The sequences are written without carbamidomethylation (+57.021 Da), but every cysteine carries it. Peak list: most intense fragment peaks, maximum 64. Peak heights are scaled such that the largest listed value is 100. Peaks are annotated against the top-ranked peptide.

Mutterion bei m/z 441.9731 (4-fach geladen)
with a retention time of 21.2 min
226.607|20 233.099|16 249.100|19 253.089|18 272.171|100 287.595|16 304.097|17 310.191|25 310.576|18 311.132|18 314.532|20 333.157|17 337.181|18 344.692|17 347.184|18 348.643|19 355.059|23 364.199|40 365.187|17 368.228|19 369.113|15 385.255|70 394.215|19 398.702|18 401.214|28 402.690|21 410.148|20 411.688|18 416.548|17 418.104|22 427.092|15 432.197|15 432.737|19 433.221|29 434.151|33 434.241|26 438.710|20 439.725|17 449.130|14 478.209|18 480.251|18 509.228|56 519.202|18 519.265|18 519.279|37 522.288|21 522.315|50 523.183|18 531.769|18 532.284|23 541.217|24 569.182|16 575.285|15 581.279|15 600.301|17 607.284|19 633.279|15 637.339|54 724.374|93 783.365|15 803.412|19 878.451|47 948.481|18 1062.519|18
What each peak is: y2 272.171; y3-NH3 368.228; y3 385.255; y8++ 439.725; b6 519.265; y4 522.315; y10++ 531.769; y11++ 575.285; y5 637.339; y6 724.374; y7-H2O 803.412; y8 878.451; y10 1062.519
Proposed peptide: GPVGHAPSPSGPSDHLPR - secure
Error: -4.0 ppm | Explained intensity: 34% | Bond coverage: 9 of 17 | Protein: Conserved hypothetical cytosolic protein (CCNA_00524, A0A0H3C5N5) | Location: 197-214 | Observed mass: 1763.863 Da | Residues the ladder does not order: G1-A6, P9-S10, G11-P12, P17-R18

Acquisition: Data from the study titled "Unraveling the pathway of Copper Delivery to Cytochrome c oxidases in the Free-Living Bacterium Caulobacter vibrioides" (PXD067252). Sample species: Caulobacter vibrioides NA1000. Conditions of this sample: strain: NA1000; material: whole cells. Digest: trypsin. Tandem mass spectra were obtained on timsTOF Pro.